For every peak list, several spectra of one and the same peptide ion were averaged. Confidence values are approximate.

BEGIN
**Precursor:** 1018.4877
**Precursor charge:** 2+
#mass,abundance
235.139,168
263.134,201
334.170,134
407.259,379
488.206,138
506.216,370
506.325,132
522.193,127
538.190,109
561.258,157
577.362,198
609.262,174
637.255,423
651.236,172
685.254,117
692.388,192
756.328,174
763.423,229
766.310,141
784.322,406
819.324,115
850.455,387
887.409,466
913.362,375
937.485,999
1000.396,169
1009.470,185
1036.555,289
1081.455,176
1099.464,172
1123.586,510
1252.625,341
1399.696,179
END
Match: YVAGDMFESVSSADAVFLK [0.99]
Formula: C92H138N20O30S
Monoisotopic mass: 2034.9608 Da
Bonds covered: 14 of 18
Order not shown by the fragments: Y1-V2, G4-D5, F17-K19
Assignments:
235.139	a2
263.134	b2
334.170	b3
407.259	y3
488.206	b5-H2O
506.216	b5
506.325	y4
577.362	y5
609.262	a6
637.255	b6
692.388	y6
756.328	a7
763.423	y7
766.310	b7-H2O
784.322	b7
850.455	y8
887.409	y17^2
913.362	b8
937.485	y9
1000.396	b9
1009.470	prec-H2O^2
1036.555	y10
1081.455	b10-H2O
1099.464	b10
1123.586	y11
1252.625	y12
1399.696	y13

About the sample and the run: In terms of species, the sample is from Zea mays. The technique used to fragment the peptides was CID.